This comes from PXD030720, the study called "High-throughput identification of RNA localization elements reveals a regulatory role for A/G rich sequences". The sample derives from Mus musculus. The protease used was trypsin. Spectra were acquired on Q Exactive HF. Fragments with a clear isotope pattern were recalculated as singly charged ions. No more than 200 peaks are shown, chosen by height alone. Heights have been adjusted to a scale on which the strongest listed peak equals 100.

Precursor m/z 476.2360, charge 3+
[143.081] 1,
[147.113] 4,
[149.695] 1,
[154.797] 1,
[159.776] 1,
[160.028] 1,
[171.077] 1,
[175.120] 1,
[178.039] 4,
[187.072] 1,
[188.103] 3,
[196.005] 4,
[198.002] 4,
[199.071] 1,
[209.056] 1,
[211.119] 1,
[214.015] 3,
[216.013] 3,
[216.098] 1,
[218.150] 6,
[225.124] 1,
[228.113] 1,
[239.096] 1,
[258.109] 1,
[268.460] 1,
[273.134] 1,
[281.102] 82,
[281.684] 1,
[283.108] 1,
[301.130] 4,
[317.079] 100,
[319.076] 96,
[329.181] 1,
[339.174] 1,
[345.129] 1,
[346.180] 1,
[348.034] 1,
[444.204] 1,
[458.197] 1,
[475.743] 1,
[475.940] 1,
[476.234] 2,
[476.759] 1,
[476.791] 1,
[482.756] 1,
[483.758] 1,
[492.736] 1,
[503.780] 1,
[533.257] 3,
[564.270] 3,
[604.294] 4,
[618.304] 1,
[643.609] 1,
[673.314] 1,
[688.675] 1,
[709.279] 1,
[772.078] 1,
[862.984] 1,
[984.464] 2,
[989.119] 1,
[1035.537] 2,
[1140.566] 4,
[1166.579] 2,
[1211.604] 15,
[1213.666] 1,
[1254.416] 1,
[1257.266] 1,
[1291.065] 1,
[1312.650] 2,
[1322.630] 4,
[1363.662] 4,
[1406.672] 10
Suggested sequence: NTARPPGEAGEEAK
Match confidence: good
PTMs: none | Calculated mass: 1425.6848 Da | Mass error: +0.9 ppm | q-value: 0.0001 | Source protein: Hdc homolog, cell cycle regulator (Heca, Q3V1N5) | Observed mass: 1425.686 Da
Annotated peaks: 147.113 (y1), 188.103 (a2), 199.071 (b2-17), 216.098 (b2), 218.150 (y2), 329.181 (y3-18), 339.174 (b7-17(2+)), 476.234 (p(3+)), 492.736 (y10(2+)), 533.257 (y5), 604.294 (y6), 984.464 (y10), 1140.566 (y11), 1211.604 (y12), 1312.650 (y13)